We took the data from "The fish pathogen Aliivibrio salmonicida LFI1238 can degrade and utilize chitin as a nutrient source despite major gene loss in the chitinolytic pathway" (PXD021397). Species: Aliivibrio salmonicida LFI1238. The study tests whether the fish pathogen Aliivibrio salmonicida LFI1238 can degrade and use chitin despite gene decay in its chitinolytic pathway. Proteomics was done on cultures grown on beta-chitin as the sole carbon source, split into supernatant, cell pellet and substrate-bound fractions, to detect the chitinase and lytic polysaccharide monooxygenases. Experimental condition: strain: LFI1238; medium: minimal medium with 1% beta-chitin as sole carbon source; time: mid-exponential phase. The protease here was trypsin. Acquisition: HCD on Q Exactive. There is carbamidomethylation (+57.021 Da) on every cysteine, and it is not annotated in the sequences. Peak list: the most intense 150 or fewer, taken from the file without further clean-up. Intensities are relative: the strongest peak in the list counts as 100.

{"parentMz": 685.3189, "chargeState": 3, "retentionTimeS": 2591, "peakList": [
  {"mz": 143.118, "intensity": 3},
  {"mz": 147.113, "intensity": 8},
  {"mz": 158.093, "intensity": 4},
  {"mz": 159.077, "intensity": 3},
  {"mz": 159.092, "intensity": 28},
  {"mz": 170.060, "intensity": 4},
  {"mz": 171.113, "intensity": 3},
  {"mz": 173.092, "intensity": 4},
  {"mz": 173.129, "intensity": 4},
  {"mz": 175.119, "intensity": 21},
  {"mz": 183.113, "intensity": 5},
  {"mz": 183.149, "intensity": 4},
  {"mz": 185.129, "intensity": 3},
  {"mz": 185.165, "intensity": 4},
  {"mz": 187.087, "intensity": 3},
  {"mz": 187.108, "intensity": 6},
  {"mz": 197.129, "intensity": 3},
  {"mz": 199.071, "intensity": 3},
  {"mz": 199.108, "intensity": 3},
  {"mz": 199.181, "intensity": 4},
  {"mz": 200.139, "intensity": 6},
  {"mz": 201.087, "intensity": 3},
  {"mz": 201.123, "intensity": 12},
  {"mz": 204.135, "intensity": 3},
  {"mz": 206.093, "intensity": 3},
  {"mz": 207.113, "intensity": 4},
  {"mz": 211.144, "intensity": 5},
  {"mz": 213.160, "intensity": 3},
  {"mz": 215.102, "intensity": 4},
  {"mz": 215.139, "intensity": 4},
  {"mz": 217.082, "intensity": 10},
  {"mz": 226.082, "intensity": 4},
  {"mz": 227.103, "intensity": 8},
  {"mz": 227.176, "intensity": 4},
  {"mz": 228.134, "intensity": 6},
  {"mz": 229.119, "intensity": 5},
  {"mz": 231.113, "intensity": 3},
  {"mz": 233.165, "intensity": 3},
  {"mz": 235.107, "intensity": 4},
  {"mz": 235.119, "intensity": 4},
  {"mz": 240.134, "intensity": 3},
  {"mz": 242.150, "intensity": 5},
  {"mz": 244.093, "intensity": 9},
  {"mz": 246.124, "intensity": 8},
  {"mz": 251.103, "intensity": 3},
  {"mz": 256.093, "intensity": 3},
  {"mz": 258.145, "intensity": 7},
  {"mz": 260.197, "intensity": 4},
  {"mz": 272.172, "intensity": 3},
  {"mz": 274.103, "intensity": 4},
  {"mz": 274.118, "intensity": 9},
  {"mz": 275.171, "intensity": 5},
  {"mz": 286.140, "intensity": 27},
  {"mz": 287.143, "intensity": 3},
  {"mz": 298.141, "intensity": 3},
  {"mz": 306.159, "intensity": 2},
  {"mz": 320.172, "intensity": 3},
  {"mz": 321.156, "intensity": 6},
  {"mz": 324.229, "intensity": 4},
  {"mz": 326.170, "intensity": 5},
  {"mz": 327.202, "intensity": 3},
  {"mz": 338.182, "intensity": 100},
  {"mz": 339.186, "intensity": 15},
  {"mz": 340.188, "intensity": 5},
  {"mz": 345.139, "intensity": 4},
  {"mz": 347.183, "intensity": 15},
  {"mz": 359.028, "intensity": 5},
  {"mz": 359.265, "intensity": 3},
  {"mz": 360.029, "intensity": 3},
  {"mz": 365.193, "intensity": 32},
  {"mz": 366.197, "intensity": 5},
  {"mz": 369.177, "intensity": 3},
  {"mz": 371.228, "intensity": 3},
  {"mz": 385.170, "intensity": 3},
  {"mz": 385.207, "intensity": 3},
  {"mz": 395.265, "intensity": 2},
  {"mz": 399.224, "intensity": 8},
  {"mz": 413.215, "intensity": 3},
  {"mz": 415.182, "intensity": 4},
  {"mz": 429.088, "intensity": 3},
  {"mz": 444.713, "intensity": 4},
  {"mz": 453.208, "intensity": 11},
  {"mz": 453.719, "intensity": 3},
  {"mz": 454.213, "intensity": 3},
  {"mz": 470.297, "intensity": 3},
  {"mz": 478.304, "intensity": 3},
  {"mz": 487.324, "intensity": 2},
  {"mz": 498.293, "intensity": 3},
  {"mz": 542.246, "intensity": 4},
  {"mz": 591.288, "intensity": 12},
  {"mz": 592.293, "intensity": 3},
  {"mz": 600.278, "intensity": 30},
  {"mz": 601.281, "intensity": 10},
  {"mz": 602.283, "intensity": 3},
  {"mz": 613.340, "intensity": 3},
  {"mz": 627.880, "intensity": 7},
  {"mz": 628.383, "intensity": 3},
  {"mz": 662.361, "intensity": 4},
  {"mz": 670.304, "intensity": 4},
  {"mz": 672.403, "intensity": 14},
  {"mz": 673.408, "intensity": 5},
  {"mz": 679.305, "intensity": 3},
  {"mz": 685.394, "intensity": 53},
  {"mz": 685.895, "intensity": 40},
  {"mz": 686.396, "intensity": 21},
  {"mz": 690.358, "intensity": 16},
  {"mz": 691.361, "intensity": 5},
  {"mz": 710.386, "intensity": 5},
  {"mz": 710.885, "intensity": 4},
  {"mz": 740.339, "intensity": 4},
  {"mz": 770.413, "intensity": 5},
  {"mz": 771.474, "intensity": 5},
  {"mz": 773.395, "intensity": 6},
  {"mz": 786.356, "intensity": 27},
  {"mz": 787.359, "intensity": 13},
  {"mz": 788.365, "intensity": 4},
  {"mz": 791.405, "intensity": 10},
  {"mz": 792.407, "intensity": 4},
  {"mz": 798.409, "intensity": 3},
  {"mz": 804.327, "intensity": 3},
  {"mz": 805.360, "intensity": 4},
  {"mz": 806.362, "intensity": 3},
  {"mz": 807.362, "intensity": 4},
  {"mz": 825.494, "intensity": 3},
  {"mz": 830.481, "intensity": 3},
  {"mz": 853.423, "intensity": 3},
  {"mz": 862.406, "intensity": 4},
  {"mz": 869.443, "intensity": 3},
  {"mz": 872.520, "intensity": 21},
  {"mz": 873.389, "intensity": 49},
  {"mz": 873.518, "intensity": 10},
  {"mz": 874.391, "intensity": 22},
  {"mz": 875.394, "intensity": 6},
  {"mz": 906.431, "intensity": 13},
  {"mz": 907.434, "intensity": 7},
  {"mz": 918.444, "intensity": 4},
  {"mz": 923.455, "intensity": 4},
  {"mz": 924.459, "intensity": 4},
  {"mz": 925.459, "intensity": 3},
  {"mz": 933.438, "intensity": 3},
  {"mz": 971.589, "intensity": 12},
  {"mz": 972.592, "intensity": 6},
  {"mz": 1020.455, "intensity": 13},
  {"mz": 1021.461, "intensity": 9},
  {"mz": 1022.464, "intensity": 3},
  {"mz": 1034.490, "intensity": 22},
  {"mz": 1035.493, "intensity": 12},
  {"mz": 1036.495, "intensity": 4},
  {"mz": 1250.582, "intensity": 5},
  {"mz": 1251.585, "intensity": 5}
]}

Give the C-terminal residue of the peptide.
Arginine (R)

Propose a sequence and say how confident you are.
NLHPEVTDQFSWFDYR
Est. probability: 99%

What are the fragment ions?
y1-17: 158.093
Imm-W: 159.092
int VT-28: 173.129
y1: 175.119
int VT-18: 183.113
int TD-18: 199.071
int PE-28: 199.108
a2: 200.139
int VT: 201.123
int FS-28: 207.113
int TD: 217.082
int PE: 227.103
b2: 228.134
int EV: 229.119
int FS: 235.107
int HP: 235.119
int DQ: 244.093
int SW-28: 246.124
int SW: 274.118
y2-18: 320.172
y2-17: 321.156
int PEV: 326.170
y2: 338.182
y2+i: 339.186
y2+2i: 340.188
int TDQ: 345.139
b3-18: 347.183
b3: 365.193
b3+i: 366.197
y5-17(2+): 385.170
b8-18(2+): 444.713
y3: 453.208
b8(2+): 453.719
y3+i: 454.213
int PEVTD: 542.246
b5: 591.288
b5+i: 592.293
y4: 600.278
y4+i: 601.281
y4+2i: 602.283
a6: 662.361
int PEVTDQ: 670.304
b6: 690.358
b6+i: 691.361
b7-18: 773.395
y5: 786.356
y5+i: 787.359
y5+2i: 788.365
b7: 791.405
b7+i: 792.407
y6: 873.389
y6+i: 874.391
y6+2i: 875.394
b8: 906.431
b8+i: 907.434
y7: 1020.455
y7+i: 1021.461
y7+2i: 1022.464
b9: 1034.490
b9+i: 1035.493
b9+2i: 1036.495
b11-18: 1250.582
b11-18+i: 1251.585

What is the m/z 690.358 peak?
m/z 690.358 is b6: the first 6 residues (NLHPEV), charge 1+.

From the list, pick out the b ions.
b2, b3, b5, b6, b7, b8 and b9.

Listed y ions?
y1, y2, y3, y4, y5, y6 and y7.